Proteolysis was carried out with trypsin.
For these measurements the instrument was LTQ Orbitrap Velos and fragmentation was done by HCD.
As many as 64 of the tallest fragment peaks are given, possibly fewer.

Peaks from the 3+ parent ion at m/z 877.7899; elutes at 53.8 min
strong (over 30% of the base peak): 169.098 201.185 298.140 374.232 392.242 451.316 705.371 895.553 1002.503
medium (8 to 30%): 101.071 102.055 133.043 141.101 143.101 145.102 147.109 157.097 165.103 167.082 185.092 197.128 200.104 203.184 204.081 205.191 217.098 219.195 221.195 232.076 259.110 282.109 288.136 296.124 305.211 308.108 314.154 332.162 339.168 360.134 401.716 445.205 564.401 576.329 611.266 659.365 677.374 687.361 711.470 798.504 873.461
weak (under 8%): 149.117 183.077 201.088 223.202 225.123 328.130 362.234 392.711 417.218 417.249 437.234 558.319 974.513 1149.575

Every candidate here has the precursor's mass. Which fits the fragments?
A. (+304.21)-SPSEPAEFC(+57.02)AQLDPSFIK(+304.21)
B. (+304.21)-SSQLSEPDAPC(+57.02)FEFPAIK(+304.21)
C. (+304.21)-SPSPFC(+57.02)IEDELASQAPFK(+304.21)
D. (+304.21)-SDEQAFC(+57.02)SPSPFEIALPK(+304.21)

Option: A; peptide: (+304.21)-SPSEPAEFC(+57.02)AQLDPSFIK(+304.21). Matched fragment ions of the b and y series: 11 for A, 3 for B, 4 for C and 2 for D.

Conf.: 99%
Peaks accounted for: imm. Q = 101.071, imm. E = 102.055, imm. C(cam) = 133.043, internal EPA = 298.140, tag ion = 305.211, internal PSF-H2O = 314.154, internal PSF = 332.162, internal C(+57.02)AQ = 360.134, b1 = 392.242, internal PAEF = 445.205, y1 = 451.316, b3-H2O = 558.319, y2 = 564.401, b3 = 576.329, internal PSEPAE = 611.266, a4 = 677.374, b4-H2O = 687.361, b4 = 705.371, y3 = 711.470, y4 = 798.504, b6 = 873.461, y5 = 895.553, a7 = 974.513, b7 = 1002.503, b8 = 1149.575